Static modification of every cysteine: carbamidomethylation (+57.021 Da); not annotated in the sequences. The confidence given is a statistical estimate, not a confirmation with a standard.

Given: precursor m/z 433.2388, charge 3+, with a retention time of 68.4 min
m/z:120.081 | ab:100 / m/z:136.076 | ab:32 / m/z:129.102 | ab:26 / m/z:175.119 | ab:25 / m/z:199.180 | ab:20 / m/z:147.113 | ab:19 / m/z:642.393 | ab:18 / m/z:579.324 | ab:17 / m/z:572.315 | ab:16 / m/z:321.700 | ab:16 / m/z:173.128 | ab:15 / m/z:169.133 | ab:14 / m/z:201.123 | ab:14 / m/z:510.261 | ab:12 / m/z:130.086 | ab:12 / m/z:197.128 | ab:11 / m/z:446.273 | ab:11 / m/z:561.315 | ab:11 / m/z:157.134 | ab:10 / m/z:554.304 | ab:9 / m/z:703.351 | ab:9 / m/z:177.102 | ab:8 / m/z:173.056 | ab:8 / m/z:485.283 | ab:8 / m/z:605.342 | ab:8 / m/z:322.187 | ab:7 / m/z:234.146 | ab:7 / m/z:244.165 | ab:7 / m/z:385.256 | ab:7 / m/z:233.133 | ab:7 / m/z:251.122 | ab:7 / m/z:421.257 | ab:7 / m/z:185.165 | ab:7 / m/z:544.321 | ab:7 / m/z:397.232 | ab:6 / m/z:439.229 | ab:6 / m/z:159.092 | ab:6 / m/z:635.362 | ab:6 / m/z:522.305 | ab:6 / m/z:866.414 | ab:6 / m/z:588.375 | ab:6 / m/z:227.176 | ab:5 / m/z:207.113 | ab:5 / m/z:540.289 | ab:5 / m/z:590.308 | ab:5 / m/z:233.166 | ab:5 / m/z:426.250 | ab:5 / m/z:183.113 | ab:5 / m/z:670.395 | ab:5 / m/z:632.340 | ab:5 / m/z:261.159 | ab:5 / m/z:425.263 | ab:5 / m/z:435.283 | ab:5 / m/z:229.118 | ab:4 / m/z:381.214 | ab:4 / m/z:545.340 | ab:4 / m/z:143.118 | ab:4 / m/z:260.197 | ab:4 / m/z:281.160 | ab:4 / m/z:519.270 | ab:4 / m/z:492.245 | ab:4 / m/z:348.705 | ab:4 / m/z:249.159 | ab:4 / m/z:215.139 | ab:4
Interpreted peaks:
175.12  y1
322.19  y2
421.26  y3
522.31  y4
579.32  y5
485.28  b5
572.32  b6
439.23  b9^2
561.32  y5-H2O
281.16  y5-H2O^2
554.30  b6-H2O
544.32  a6
120.08  imm(F)
ID: RIGTGSFGTVFR
How sure: 0.99
Other contenders: nothing close
PTMs: none; Theoretical neutral mass: 1296.6939 Da; Error: +0.5 ppm; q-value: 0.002; Source protein: Serine/threonine-protein kinase A-Raf (ARAF, P10398); Location: 315-326; Protein's organism: Homo sapiens; Stretches of unproven order: R1-G5

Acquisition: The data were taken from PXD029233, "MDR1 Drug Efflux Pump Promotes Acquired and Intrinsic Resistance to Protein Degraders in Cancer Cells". Organism of origin: Homo sapiens. Experimental condition: strain: SUM159; material: cancer cells; resistance: MZ1-resistant; extract: total proteome. The digesting enzyme was trypsin. Which fragmentation method? HCD.